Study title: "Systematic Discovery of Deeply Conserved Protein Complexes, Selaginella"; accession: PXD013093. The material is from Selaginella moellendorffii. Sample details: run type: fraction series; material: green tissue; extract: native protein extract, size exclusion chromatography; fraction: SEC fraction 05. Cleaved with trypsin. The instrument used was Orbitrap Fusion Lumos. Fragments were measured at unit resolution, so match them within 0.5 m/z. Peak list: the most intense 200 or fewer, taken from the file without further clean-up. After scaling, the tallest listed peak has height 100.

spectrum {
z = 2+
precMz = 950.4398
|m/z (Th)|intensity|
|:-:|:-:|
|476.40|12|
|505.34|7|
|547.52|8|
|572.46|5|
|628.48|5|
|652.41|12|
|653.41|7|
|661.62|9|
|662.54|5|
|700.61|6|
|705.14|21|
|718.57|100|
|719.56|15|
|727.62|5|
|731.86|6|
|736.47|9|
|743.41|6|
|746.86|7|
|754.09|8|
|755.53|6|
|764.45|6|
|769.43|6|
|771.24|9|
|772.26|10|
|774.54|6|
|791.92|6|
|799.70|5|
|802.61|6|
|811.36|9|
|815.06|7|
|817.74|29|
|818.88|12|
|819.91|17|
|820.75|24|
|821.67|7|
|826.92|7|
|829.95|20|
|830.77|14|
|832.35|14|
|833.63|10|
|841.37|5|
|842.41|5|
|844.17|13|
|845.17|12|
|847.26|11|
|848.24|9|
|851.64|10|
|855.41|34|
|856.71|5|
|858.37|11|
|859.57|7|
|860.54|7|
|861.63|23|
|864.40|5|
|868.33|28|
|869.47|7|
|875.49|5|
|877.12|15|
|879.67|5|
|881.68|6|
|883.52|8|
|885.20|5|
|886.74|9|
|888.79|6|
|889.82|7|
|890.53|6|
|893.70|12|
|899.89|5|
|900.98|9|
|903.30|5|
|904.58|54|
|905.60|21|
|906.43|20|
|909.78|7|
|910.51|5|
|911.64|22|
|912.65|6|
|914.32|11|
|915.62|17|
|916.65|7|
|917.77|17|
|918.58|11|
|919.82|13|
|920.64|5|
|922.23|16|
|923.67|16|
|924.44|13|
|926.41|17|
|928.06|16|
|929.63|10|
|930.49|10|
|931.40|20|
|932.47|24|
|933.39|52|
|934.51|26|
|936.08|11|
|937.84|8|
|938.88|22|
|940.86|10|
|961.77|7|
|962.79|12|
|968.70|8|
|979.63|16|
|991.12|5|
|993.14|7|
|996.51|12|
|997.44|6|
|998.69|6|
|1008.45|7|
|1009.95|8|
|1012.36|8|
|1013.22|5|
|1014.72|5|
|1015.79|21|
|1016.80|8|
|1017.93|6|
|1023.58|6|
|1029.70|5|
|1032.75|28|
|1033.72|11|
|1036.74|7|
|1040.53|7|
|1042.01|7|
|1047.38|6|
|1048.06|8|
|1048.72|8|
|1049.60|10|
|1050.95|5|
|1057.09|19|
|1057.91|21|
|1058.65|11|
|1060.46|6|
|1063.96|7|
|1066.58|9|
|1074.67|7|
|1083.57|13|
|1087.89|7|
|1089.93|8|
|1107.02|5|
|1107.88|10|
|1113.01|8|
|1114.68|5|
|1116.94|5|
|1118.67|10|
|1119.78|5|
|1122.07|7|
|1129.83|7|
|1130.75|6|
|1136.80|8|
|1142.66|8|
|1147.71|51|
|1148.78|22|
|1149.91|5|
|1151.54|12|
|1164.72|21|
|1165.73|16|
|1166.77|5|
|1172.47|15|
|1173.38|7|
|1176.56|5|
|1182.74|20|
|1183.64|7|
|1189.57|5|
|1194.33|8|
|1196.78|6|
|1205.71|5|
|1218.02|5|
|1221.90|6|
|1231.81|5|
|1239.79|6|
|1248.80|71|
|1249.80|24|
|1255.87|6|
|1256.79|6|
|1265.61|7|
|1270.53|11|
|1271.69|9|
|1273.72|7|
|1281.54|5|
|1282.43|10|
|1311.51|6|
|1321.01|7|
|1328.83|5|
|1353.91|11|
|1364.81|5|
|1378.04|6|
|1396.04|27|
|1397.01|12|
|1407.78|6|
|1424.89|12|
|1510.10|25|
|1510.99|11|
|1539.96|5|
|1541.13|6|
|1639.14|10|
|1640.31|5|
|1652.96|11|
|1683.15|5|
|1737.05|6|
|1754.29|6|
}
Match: NFENFTDQSVGNADLTK
Assignment confidence: 0.99
Chemical formula: C81H122N22O31; Monoisotopic mass: 1898.8646 Da; Error: +0.2 ppm; Protein: phosphoenolpyruvate carboxykinase (ATP) (SELMODRAFT_272074, D8T1R1); Protein positions: 635-651; Order taken from the database: F2-N4, T16-K17
Ions assigned:
  476.40 y4+
  547.52 y5+
  661.62 y6+
  718.57 y7+
  817.74 y8+
  904.58 y9+
  1032.75 y10+
  1147.71 y11+
  1248.80 y12+
  1396.04 y13+
  893.70 y16++
  505.34 b4+
  652.41 b5+
  868.33 b7+
  996.51 b8+
  1083.57 b9+
  1182.74 b10+
  1239.79 b11+
  1353.91 b12+
  1424.89 b13+
  1539.96 b14+
  1652.96 b15+
  799.70 y8-H2O+
  1014.72 y10-H2O+
  736.47 b6-NH3+
  851.64 b7-NH3+
  979.63 b8-NH3+
  1066.58 b9-NH3+
  1164.72 b10-H2O+
  1407.78 b13-NH3+
  662.54 y6+ M+1
  719.56 y7+ M+1
  818.88 y8+ M+1
  869.47 b7+ M+1
  905.60 y9+ M+1
  997.44 b8+ M+1
  1033.72 y10+ M+1
  1148.78 y11+ M+1
  1165.73 b10-H2O+ M+1
  1183.64 b10+ M+1
  1249.80 y12+ M+1
  1397.01 y13+ M+1
  1541.13 b14+ M+1